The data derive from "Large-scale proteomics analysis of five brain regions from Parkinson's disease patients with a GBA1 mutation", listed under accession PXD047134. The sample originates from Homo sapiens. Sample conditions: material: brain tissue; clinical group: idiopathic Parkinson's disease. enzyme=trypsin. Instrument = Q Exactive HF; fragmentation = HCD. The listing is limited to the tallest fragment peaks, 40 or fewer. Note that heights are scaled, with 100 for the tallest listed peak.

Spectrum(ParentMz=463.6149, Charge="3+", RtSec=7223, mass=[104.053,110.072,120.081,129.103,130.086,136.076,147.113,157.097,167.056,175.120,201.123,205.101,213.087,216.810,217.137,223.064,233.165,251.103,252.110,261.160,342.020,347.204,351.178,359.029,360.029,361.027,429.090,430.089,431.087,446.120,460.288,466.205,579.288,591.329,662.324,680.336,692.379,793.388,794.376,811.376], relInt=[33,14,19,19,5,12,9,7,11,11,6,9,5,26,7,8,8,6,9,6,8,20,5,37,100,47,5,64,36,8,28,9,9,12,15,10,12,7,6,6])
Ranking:
1. LKGAILTTMLATR - very likely
Mods: none
Chemical formula: C61H113N17O17S
Mass error: +0.5 ppm
Cleavages seen: 5 of 12
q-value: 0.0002
Stretches of unproven order: L1-T7, A11-T12
Matched peaks: 104.053 = immonium M; 175.120 = y1; 233.165 = b5-H2O++; 347.204 = y3; 460.288 = y4; 591.329 = y5; 692.379 = y6